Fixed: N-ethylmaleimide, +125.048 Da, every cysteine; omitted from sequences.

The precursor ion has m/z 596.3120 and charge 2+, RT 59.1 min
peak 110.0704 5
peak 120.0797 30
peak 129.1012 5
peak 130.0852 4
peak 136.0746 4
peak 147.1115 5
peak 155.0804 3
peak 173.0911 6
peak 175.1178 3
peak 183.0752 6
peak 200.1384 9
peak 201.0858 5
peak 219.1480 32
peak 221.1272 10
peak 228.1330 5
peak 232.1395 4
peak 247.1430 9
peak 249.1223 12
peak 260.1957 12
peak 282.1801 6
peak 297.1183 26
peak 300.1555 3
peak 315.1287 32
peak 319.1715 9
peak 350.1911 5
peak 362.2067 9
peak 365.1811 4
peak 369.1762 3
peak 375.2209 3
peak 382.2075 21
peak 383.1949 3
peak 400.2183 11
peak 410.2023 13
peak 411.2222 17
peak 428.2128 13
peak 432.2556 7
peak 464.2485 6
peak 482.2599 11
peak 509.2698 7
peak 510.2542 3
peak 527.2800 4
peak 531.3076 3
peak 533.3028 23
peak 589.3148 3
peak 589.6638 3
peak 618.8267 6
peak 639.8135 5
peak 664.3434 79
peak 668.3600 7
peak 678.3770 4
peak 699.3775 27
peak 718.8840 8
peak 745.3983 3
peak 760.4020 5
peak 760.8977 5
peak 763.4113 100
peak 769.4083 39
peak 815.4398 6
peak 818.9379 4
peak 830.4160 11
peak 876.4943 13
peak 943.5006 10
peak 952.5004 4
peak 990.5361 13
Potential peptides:
* EANIVMTLSGR with an M+1 precursor: high
Mods: none
Molecular formula: C49H87N15O17S
Calculated mass: 1189.6125 Da
Intensity explained: 55%
Cleavages seen: 9 of 10
Neutral mass: 1190.609 Da (M+1 peak)
Fragment matches:
- y7, 763.4113
- y6, 664.3434
- b3, 315.1287
- b3-H2O, 297.1183
- y5, 533.3028
- y7++, 382.2075
- b4-H2O, 410.2023
- y9, 990.5361
- b4, 428.2128
- y8, 876.4943
- a4, 400.2183
- y3, 319.1715
- int(NI-CO), 200.1384
- y4, 432.2556
- b5-H2O, 509.2698
- a2, 173.0911
- b2-H2O, 183.0752
- int(NI), 228.1330
- b2, 201.0858
- b5, 527.2800
- y2, 232.1395
- y1, 175.1178
- b5-NH3, 510.2542
- y7-H2O, 745.3983
Further peaks fit a co-eluting peptide: FVTTVNGLHHFGVDLK, 3+, precursor 595.32. Ions: y1 147.1115, b2 247.1430, y2 260.1957, y3 375.2209, y5 531.3076, y6 678.3770, y7 815.4398, y8 952.5004

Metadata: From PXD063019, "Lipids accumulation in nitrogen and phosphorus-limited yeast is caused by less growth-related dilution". Species listed for the study: Yarrowia lipolytica and Rhodotorula toruloides. Sample conditions: strain: IFO0880; material: cells; method: label-free data-dependent acquisition, Orbitrap Fusion Lumos. The digestion used trypsin. Precursor fragmentation: HCD.